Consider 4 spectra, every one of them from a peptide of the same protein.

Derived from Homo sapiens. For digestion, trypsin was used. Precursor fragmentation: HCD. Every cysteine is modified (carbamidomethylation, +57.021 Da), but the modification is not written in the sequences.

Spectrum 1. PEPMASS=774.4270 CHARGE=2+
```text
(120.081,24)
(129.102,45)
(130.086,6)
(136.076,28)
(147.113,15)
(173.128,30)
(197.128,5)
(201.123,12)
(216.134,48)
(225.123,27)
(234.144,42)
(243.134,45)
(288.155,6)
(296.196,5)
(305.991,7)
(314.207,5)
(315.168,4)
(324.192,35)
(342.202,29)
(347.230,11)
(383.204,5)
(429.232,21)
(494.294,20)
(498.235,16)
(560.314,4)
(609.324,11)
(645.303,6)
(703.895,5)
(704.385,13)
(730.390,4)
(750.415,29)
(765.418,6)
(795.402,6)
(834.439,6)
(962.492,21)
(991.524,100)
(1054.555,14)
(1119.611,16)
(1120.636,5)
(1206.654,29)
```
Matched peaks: 147.113 is y_1+ +K; 234.144 is y_2+ +S; 347.230 is y_3+ +L; 494.294 is y_4+ +F; 609.324 is y_5+ +D; 795.402 is y_6+ +W; 991.524 is y_8+ +PV; 1119.611 is y_9+ +K; 560.314 is y_9++; 1206.654 is y_10+ +S; 243.134 is b_2+ +(+42.01)-VT; 342.202 is b_3+ +V; 429.232 is b_4+ +S; 1054.555 is b_9+; 129.102 is y_1-H2O+; 130.086 is y_1-NH3+; 216.134 is y_2-H2O+; 225.123 is b_2-H2O+; 324.192 is b_3-H2O+; 314.207 is a_3+; 765.418 is precursor-H2O++; 173.128 is int TV-CO; 197.128 is int PV; 201.123 is int TV; 288.155 is int TVS; 498.235 is int PVWD; 645.303 is int PVWDF; 120.081 is F immonium
Sequence: (+42.01)-VTVSKPVWDFLSK [99%]

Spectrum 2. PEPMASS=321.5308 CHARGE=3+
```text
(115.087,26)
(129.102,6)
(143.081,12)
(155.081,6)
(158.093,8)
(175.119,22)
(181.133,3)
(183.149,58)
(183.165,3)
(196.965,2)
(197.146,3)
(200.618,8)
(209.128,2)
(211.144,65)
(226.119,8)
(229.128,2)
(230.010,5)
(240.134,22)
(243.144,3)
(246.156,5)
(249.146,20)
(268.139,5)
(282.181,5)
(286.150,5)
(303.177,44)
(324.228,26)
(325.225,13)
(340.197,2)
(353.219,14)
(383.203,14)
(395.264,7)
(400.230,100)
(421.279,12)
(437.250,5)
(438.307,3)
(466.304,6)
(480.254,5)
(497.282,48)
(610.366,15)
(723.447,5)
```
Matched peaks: 175.119 is y_1+ +R; 246.156 is y_2+ +A; 303.177 is y_3+ +G; 400.230 is y_4+ +P; 200.618 is y_4++; 497.282 is y_5+ +P; 249.146 is y_5++; 610.366 is y_6+ +L; 723.447 is y_7+ +L; 143.081 is b_2+ +AA; 240.134 is b_3+ +P; 353.219 is b_4+ +L; 466.304 is b_5+ +L; 158.093 is y_1-NH3+; 229.128 is y_2-NH3+; 286.150 is y_3-NH3+; 383.203 is y_4-NH3+; 480.254 is y_5-NH3+; 115.087 is a_2+; 325.225 is a_4+; 438.307 is a_5+; 155.081 is int PG; 183.149 is int PL-CO; 211.144 is int PL; 226.119 is int PGA; 282.181 is int APL; 324.228 is int PLL; 395.264 is int APLL; 421.279 is int PLLP
Sequence: AAPLLPPGAR [99%]

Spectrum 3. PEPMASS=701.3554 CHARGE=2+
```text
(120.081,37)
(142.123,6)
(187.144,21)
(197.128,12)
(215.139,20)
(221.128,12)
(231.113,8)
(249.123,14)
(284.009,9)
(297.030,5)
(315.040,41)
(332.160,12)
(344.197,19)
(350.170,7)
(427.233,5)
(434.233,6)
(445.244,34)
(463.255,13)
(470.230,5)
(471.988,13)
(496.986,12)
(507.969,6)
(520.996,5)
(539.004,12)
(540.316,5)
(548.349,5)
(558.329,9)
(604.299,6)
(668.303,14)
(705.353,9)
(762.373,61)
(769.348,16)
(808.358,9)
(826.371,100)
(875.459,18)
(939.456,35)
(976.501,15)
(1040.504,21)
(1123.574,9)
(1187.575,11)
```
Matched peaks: 434.233 is y_4+; 668.303 is y_6+ +SM(+15.99); 769.348 is y_7+ +T; 826.371 is y_8+ +G; 939.456 is y_9+ +I; 470.230 is y_9++; 1040.504 is y_10+ +T; 1187.575 is y_11+ +F; 215.139 is b_2+ +LT; 463.255 is b_4+ +FT; 705.353 is y_7-CH4SO+; 762.373 is y_8-CH4SO+; 808.358 is y_8-H2O+; 875.459 is y_9-CH4SO+; 976.501 is y_10-CH4SO+; 1123.574 is y_11-CH4SO+; 197.128 is b_2-H2O+; 344.197 is b_3-H2O+; 445.244 is b_4-H2O+; 558.329 is b_5-H2O+; 187.144 is a_2+; 221.128 is int TF-CO; 231.113 is int TF-H2O; 249.123 is int TF; 332.160 is int TFT-H2O; 350.170 is int TFT; 120.081 is F immonium
Sequence: LTFTIGTSM(+15.99)TTGR [99%]

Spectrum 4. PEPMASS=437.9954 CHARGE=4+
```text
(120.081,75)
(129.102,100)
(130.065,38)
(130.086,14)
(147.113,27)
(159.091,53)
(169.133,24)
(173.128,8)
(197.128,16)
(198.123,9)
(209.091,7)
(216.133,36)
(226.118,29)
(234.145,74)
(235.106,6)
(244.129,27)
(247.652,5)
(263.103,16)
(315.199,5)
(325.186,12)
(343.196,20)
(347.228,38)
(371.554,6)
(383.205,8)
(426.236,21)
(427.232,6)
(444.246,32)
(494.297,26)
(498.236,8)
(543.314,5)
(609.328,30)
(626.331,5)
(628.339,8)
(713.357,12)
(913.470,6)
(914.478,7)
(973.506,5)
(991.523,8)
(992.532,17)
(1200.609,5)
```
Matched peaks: 147.113 is y_1+ +K; 234.145 is y_2+ +S; 347.228 is y_3+ +L; 494.297 is y_4+ +F; 247.652 is y_4++; 609.328 is y_5+ +D; 991.523 is y_8+ +PVW; 244.129 is b_2+ +N(+0.98)K; 343.196 is b_3+ +V; 444.246 is b_4+ +T; 543.314 is b_5+ +V; 628.339 is b_11++; 129.102 is y_1-H2O+; 130.086 is y_1-NH3+; 973.506 is y_8-H2O+; 226.118 is b_2-H2O+; 325.186 is b_3-H2O+; 426.236 is b_4-H2O+; 216.133 is a_2+; 315.199 is a_3+; 169.133 is int PV-CO; 197.128 is int PV; 235.106 is int DF-CO; 263.103 is int DF; 383.205 is int PVW; 498.236 is int PVWD; 120.081 is F immonium; 159.091 is W immonium
Sequence: N(+0.98)KVTVSKPVWDFLSK [99%]

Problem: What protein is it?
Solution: Probable E3 ubiquitin-protein ligase DTX3 (DTX3, Q8N9I9).

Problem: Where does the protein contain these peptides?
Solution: NKVTVSKPVWDFLSK (17-31), VTVSKPVWDFLSK (19-31), AAPLLPPGAR (127-136), LTFTIGTSMTTGR (290-302).

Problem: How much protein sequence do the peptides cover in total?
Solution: 11% of the sequence (38 out of 347 residues).